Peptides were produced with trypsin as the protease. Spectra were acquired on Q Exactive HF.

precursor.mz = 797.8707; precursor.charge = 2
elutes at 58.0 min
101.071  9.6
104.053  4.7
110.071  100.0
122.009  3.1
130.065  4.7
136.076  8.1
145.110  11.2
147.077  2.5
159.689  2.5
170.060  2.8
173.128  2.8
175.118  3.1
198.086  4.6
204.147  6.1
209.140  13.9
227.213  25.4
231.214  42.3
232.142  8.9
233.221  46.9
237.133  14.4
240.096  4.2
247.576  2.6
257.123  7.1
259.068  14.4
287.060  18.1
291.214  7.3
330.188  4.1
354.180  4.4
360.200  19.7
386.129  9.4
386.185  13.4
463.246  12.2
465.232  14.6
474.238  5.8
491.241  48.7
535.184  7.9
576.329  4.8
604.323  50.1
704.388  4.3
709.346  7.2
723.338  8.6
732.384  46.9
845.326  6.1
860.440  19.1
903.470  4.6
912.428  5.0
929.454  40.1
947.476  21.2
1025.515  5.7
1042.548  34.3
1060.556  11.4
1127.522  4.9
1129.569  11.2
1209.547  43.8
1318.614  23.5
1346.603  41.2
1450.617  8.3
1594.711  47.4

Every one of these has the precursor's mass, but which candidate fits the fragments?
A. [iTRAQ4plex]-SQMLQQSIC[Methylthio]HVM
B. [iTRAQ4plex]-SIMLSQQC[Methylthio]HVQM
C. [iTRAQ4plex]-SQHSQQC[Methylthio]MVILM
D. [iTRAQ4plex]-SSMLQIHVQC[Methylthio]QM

Final answer: A, [iTRAQ4plex]-SQMLQQSIC[Methylthio]HVM. Matched fragment ions of the b and y series: 13 for A, 2 for B, 3 for C and 2 for D.

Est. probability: 99%
Annotation:
y3	386.185
y4	535.184
b1	232.142
b2	360.200
b3	491.241
b4	604.323
b5	732.384
b6	860.440
b7	947.476
b8	1060.556
b9	1209.547
b10	1346.603
b11²⁺	723.338
b7-H2O	929.454
b8-H2O	1042.548
a1	204.147
a3	463.246
a4	576.329
a5	704.388
a10	1318.614
internal HV-CO	209.140
internal HV	237.133
internal QQ	257.123
internal C[Methylthio]H-CO	259.068
internal C[Methylthio]H	287.060
internal C[Methylthio]HV	386.129
Q immonium	101.071
M immonium	104.053
H immonium	110.071
tag ion	145.110